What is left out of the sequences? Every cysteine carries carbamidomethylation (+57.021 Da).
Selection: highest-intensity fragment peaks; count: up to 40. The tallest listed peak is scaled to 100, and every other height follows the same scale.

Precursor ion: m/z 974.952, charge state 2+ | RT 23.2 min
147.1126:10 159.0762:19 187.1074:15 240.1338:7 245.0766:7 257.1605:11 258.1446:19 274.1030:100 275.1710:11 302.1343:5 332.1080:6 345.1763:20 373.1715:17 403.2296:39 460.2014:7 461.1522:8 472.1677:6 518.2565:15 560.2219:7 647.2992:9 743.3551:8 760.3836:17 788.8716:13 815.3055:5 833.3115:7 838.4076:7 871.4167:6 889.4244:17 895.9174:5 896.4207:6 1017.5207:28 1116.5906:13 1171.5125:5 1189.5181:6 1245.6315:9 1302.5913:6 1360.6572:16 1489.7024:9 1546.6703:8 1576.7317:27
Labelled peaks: b3 274.10, y4 403.23, y9 1017.52, y14 1576.73, a4 345.18, y2-NH3 258.14, b2 159.08, b4 373.17, y8 889.42, y7 760.38, y12 1360.66, int. VS 187.11, y5 518.26, y14++ 788.87, y10 1116.59, y2 275.17, y2-H2O 257.16, y1 147.11, y6 647.30, y11 1245.63, y13 1489.70, int. SEDE 461.15, y7-NH3 743.36, b14 1546.67, b5 460.20, y15++ 838.41, int. ED 245.08, b8 833.31, b11 1189.52, y16++ iso1 896.42, int. SED 332.11, y8-H2O 871.42, y16++ 895.92, int. DVS 302.13, b8-H2O 815.31, b11-H2O 1171.51
Best candidate: SADVSEDEVKELEDGAQK
Probability correct: 99%
Explained intensity: 96% | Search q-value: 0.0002 | Taxon: Roseburia intestinalis | Observed mass: 1947.889 Da | Order taken from the database: S1-A2, G15-A16

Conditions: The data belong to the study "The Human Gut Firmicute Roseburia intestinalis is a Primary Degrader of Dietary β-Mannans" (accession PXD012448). The sample under study is from Roseburia intestinalis L1-82. The study asks how the gut Firmicute Roseburia intestinalis degrades dietary β-mannans. Cultures grown on YCFA with glucose or acetylated galactoglucomannan (AcGGM) as sole carbon source were compared by label-free proteomics of gel-fractionated proteins. The sample: strain: L1-82; genome: PRJNA30005; medium: YCFA with 0.5% acetylated galactoglucomannan; time: mid-exponential phase. The proteins underwent trypsin digestion. Note that the data were acquired on Q Exactive with HCD fragmentation.